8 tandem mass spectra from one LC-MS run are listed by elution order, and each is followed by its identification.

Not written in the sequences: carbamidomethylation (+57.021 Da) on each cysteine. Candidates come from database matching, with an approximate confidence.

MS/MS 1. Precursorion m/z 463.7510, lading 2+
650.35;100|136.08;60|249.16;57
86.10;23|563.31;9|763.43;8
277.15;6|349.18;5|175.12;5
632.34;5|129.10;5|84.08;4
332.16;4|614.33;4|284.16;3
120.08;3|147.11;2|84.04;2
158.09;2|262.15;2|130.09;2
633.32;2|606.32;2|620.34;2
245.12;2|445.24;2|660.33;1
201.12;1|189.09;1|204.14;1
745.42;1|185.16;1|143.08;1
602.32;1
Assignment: YISTLSSR
Assignment confidence: 0.99
Lower-ranked matches: none in contention
Monoisotopic mass: 925.4869 Da
Ion assignments: 175.12 -> y1 | 262.15 -> y2 | 349.18 -> y3 | 563.31 -> y5 | 650.35 -> y6 | 763.43 -> y7 | 277.15 -> b2 | 158.09 -> y1-NH3 | 245.12 -> y2-NH3 | 332.16 -> y3-NH3 | 445.24 -> y4-NH3 | 632.34 -> y6-H2O | 633.32 -> y6-NH3 | 745.42 -> y7-H2O | 249.16 -> a2 | 189.09 -> int(ST) | 201.12 -> int(IS) | 86.10 -> imm. L/I | 136.08 -> imm. Y

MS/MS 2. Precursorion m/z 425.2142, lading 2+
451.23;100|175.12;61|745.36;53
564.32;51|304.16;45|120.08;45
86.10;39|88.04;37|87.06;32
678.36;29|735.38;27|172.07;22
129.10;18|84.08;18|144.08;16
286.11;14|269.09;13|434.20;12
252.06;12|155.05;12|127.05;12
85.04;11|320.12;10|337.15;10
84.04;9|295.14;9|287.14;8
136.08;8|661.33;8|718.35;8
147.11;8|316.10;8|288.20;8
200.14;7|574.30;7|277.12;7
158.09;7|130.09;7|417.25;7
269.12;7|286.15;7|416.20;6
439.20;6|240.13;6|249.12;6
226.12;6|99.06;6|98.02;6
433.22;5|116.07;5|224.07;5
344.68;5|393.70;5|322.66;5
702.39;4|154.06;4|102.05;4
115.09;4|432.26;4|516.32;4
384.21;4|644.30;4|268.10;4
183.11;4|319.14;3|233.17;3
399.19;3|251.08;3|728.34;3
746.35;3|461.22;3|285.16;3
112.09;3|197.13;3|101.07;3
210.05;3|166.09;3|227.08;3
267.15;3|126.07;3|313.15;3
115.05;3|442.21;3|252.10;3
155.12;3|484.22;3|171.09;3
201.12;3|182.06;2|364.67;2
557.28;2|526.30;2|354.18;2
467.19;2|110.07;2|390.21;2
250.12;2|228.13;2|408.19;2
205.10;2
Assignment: NGNIFER
Assignment confidence: 0.99
Lower-ranked matches: none in contention
Monoisotopic mass: 848.4141 Da
Ion assignments: 175.12 -> y1 | 304.16 -> y2 | 451.23 -> y3 | 564.32 -> y4 | 678.36 -> y5 | 735.38 -> y6 | 172.07 -> b2 | 286.11 -> b3 | 158.09 -> y1-NH3 | 286.15 -> y2-H2O | 287.14 -> y2-NH3 | 433.22 -> y3-H2O | 434.20 -> y3-NH3 | 661.33 -> y5-NH3 | 718.35 -> y6-NH3 | 154.06 -> b2-H2O | 155.05 -> b2-NH3 | 268.10 -> b3-H2O | 269.09 -> b3-NH3 | 87.06 -> a1 | 144.08 -> a2 | 200.14 -> int(NI-CO) | 228.13 -> int(NI) | 249.12 -> int(FE-CO) | 277.12 -> int(FE) | 285.16 -> int(GNI) | 84.04 -> imm. E-H2O | 86.10 -> imm. L/I | 102.05 -> imm. E | 112.09 -> imm. R-NH3 | 120.08 -> imm. F

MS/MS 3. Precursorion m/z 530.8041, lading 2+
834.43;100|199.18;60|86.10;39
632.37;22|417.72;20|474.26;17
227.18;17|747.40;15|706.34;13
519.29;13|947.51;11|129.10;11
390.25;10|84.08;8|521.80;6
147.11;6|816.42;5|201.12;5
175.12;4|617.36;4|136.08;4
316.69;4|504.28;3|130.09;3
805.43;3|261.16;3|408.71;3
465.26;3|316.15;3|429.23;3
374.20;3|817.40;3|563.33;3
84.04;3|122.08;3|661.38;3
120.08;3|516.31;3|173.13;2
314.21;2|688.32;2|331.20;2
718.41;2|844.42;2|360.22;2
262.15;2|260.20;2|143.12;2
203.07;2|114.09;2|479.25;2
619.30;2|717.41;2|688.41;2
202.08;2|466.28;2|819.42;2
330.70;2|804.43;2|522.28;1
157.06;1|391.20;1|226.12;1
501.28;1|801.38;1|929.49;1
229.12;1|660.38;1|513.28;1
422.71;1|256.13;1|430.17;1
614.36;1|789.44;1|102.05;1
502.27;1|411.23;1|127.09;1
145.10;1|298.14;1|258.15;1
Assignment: LLSDLESRK
Assignment confidence: 0.99
Lower-ranked matches: none in contention
Monoisotopic mass: 1059.5924 Da
Ion assignments: 147.11 -> y1 | 390.25 -> y3 | 519.29 -> y4 | 632.37 -> y5 | 316.69 -> y5^2+ | 747.40 -> y6 | 374.20 -> y6^2+ | 834.43 -> y7 | 417.72 -> y7^2+ | 947.51 -> y8 | 474.26 -> y8^2+ | 227.18 -> b2 | 314.21 -> b3 | 429.23 -> b4 | 129.10 -> y1-H2O | 130.09 -> y1-NH3 | 501.28 -> y4-H2O | 614.36 -> y5-H2O | 816.42 -> y7-H2O | 817.40 -> y7-NH3 | 408.71 -> y7-H2O^2+ | 465.26 -> y8-H2O^2+ | 411.23 -> b4-H2O | 199.18 -> a2 | 521.80 -> precursor-H2O^2+ | 173.13 -> int(LS-CO) | 201.12 -> int(LS) | 203.07 -> int(SD) | 229.12 -> int(DL) | 298.14 -> int(LSD-H2O) | 316.15 -> int(LSD) | 84.04 -> imm. E-H2O | 84.08 -> imm. K-NH3 | 86.10 -> imm. L/I | 102.05 -> imm. E

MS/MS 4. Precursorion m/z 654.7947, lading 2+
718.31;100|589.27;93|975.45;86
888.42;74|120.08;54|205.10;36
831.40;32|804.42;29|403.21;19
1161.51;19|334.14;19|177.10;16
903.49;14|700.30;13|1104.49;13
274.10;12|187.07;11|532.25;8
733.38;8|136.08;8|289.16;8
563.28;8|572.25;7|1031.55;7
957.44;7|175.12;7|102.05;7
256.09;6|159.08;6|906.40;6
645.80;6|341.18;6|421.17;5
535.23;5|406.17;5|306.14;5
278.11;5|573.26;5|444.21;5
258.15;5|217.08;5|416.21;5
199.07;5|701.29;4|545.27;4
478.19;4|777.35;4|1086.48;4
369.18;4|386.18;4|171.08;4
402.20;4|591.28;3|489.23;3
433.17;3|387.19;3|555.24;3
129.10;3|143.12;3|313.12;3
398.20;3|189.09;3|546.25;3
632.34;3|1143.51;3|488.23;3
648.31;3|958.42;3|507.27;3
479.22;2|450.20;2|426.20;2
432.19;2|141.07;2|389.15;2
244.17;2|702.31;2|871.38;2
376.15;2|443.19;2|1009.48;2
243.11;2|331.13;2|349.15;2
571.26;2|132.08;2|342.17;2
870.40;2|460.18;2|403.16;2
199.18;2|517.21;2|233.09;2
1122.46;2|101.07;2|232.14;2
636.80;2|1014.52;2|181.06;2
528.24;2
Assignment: FGESGLEGENGGR
Assignment confidence: 0.99
Lower-ranked matches: none in contention
Monoisotopic mass: 1307.5742 Da
Ion assignments: 175.12 -> y1 | 232.14 -> y2 | 289.16 -> y3 | 403.21 -> y4 | 532.25 -> y5 | 589.27 -> y6 | 718.31 -> y7 | 831.40 -> y8 | 888.42 -> y9 | 975.45 -> y10 | 488.23 -> y10^2+ | 1104.49 -> y11 | 1161.51 -> y12 | 205.10 -> b2 | 334.14 -> b3 | 421.17 -> b4 | 478.19 -> b5 | 591.28 -> b6 | 386.18 -> y4-NH3 | 571.26 -> y6-H2O | 572.25 -> y6-NH3 | 700.30 -> y7-H2O | 701.29 -> y7-NH3 | 870.40 -> y9-H2O | 957.44 -> y10-H2O | 958.42 -> y10-NH3 | 479.22 -> y10-H2O^2+ | 1086.48 -> y11-H2O | 1143.51 -> y12-H2O | 403.16 -> b4-H2O | 460.18 -> b5-H2O | 573.26 -> b6-H2O | 702.31 -> b7-H2O | 177.10 -> a2 | 306.14 -> a3 | 450.20 -> a5 | 563.28 -> a6 | 159.08 -> int(GE-CO) | 187.07 -> int(GE) | 189.09 -> int(ES-CO) | 199.07 -> int(ES-H2O) | 217.08 -> int(ES) | 256.09 -> int(GES-H2O) | 258.15 -> int(SGL) | 274.10 -> int(GES) | 102.05 -> imm. E | 120.08 -> imm. F

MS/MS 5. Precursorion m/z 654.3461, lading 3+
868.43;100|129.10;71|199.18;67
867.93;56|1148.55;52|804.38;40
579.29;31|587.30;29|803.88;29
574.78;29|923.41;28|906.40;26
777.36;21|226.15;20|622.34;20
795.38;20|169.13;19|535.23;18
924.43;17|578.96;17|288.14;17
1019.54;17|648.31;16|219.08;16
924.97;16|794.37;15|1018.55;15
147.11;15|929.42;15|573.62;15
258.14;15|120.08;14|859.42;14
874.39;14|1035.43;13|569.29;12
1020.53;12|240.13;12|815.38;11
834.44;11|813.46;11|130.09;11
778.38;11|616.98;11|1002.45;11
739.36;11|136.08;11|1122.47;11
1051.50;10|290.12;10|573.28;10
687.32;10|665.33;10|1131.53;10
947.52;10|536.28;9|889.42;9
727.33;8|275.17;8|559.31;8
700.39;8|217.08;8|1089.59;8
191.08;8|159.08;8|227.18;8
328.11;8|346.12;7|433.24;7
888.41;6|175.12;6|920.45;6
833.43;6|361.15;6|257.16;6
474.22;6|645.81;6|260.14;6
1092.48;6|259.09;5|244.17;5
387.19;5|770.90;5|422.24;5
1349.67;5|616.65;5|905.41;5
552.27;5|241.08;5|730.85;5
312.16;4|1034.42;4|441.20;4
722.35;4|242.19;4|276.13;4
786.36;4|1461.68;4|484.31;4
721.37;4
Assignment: LIKEESLPKEEENFQK
Assignment confidence: 0.99
Lower-ranked matches: none in contention
Monoisotopic mass: 1960.0153 Da
Ion assignments: 147.11 -> y1 | 275.17 -> y2 | 422.24 -> y3 | 536.28 -> y4 | 665.33 -> y5 | 794.37 -> y6 | 923.41 -> y7 | 1051.50 -> y8 | 1148.55 -> y9 | 574.78 -> y9^2+ | 739.36 -> y12^2+ | 803.88 -> y13^2+ | 867.93 -> y14^2+ | 578.96 -> y14^3+ | 616.65 -> y15^3+ | 227.18 -> b2 | 484.31 -> b4 | 700.39 -> b6 | 129.10 -> y1-H2O | 130.09 -> y1-NH3 | 257.16 -> y2-H2O | 258.14 -> y2-NH3 | 1131.53 -> y9-NH3 | 730.85 -> y12-NH3^2+ | 795.38 -> y13-NH3^2+ | 859.42 -> y14-NH3^2+ | 169.13 -> b3-H2O^2+ | 199.18 -> a2 | 328.11 -> int(EES-H2O) | 346.12 -> int(EES) | 387.19 -> int(KEE) | 474.22 -> int(KEES) | 727.33 -> int(PKEEEN) | 120.08 -> imm. F | 579.29 -> y14^3+ isotope | 804.38 -> y13^2+ isotope | 868.43 -> y14^2+ isotope
Likely interfering peptide: M[Oxidation]AAAIETAVTQGK [z=2] - 219.08 -> b2 | 290.12 -> b3 | 361.15 -> b4 | 433.24 -> y4 | 833.43 -> y8

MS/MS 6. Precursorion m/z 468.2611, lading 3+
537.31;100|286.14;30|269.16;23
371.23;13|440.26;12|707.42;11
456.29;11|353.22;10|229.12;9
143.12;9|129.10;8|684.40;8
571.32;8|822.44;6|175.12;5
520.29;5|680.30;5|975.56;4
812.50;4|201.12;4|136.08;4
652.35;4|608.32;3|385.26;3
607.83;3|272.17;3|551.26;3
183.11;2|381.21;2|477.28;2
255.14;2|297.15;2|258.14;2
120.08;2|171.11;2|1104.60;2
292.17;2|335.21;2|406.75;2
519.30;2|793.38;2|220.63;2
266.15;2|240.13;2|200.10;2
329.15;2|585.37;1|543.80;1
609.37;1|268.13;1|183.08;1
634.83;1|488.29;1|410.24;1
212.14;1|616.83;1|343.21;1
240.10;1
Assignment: VAQEYKIDAPIR
Assignment confidence: 0.98
Lower-ranked matches: none in contention
Monoisotopic mass: 1401.7616 Da
Ion assignments: 175.12 -> y1 | 385.26 -> y3 | 456.29 -> y4 | 571.32 -> y5 | 684.40 -> y6 | 812.50 -> y7 | 406.75 -> y7^2+ | 975.56 -> y8 | 488.29 -> y8^2+ | 1104.60 -> y9 | 616.83 -> y10^2+ | 652.35 -> y11^2+ | 171.11 -> b2 | 543.80 -> y9-H2O^2+ | 607.83 -> y10-H2O^2+ | 608.32 -> y10-NH3^2+ | 143.12 -> a2 | 329.15 -> int(AQE) | 136.08 -> imm. Y

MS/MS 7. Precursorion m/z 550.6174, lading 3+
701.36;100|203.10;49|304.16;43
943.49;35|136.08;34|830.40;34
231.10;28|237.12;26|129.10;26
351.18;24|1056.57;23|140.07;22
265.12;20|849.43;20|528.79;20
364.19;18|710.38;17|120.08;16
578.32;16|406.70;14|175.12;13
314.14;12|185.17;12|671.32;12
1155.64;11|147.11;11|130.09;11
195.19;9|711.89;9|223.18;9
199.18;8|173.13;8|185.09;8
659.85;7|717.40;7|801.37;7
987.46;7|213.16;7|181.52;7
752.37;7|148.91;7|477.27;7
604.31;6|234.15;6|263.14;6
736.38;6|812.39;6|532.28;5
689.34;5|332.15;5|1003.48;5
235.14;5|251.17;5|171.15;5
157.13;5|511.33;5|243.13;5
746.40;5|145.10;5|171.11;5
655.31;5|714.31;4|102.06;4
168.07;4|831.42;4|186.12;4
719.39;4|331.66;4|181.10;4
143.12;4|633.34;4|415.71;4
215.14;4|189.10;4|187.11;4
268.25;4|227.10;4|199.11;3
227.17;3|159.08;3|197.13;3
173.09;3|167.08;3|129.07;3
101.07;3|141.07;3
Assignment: TETYVLLEPGKDER
Assignment confidence: 0.99
Lower-ranked matches: none in contention
Monoisotopic mass: 1648.8308 Da
Ion assignments: 175.12 -> y1 | 304.16 -> y2 | 604.31 -> y5 | 701.36 -> y6 | 351.18 -> y6^2+ | 830.40 -> y7 | 415.71 -> y7^2+ | 943.49 -> y8 | 1056.57 -> y9 | 528.79 -> y9^2+ | 1155.64 -> y10 | 578.32 -> y10^2+ | 659.85 -> y11^2+ | 710.38 -> y12^2+ | 231.10 -> b2 | 332.15 -> b3 | 812.39 -> y7-H2O | 406.70 -> y7-H2O^2+ | 314.14 -> b3-H2O | 689.34 -> b6-H2O | 203.10 -> a2 | 185.17 -> int(VL-CO) | 186.12 -> int(GK) | 199.11 -> int(EP-CO) | 199.18 -> int(LL-CO) | 213.16 -> int(VL) | 227.10 -> int(EP) | 227.17 -> int(LL) | 235.14 -> int(YV-CO) | 237.12 -> int(TY-CO) | 243.13 -> int(LE) | 263.14 -> int(YV) | 265.12 -> int(TY) | 364.19 -> int(TYV) | 477.27 -> int(TYVL) | 102.06 -> imm. E | 136.08 -> imm. Y

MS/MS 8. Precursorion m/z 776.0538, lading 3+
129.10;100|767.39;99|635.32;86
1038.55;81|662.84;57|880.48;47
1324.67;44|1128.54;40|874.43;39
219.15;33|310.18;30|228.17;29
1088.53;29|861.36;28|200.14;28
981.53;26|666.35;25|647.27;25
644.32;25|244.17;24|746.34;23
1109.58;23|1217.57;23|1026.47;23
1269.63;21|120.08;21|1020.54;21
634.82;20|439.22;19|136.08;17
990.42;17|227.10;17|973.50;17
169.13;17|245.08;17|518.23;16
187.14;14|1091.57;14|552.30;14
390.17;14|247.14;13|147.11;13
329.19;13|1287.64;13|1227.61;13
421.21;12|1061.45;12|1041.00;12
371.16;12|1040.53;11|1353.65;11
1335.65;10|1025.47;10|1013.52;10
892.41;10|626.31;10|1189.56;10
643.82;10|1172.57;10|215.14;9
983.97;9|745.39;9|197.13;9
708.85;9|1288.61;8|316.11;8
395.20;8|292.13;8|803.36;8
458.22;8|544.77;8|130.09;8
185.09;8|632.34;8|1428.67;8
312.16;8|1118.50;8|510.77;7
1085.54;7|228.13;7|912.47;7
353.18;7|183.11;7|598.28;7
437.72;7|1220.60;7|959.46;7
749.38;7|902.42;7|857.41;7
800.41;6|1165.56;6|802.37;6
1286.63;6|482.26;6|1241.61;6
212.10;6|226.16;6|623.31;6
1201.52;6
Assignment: VKPEYQEVDEAGTITNIEYK
Assignment confidence: 0.99
Lower-ranked matches: none in contention
Monoisotopic mass: 2325.1376 Da
Ion assignments: 147.11 -> y1 | 310.18 -> y2 | 439.22 -> y3 | 552.30 -> y4 | 666.35 -> y5 | 767.39 -> y6 | 880.48 -> y7 | 981.53 -> y8 | 1038.55 -> y9 | 1109.58 -> y10 | 1353.65 -> y12 | 228.17 -> b2 | 745.39 -> b6 | 874.43 -> b7 | 437.72 -> b7^2+ | 973.50 -> b8 | 1088.53 -> b9 | 544.77 -> b9^2+ | 1217.57 -> b10 | 1288.61 -> b11 | 129.10 -> y1-H2O | 130.09 -> y1-NH3 | 421.21 -> y3-H2O | 482.26 -> y8-H2O^2+ | 1020.54 -> y9-H2O | 510.77 -> y9-H2O^2+ | 1091.57 -> y10-H2O | 1335.65 -> y12-H2O | 1041.00 -> y18-H2O^2+ | 857.41 -> b7-NH3 | 1428.67 -> b13-H2O | 316.11 -> int(DEA) | 390.17 -> int(PEY) | 458.22 -> int(TNIE) | 518.23 -> int(PEYQ) | 647.27 -> int(PEYQE) | 746.34 -> int(PEYQEV) | 136.08 -> imm. Y

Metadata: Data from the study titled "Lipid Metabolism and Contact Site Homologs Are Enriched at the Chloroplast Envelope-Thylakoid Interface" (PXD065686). Sample source (organism): Lathyrus oleraceus. The study asks how lipids move from the chloroplast envelope to the thylakoid membrane, testing for direct membrane contacts. Pea chloroplast membranes were split into inner envelope and thylakoid fractions and then separated on continuous sucrose gradients. Serial gradient fractions were profiled by proteomics to find proteins enriched in an intermediate-density membrane population. The sample: material: chloroplast membrane fraction; extract: sucrose gradient membrane fraction, in-gel tryptic digest. Enzyme: trypsin. The peptides were measured on Orbitrap Eclipse.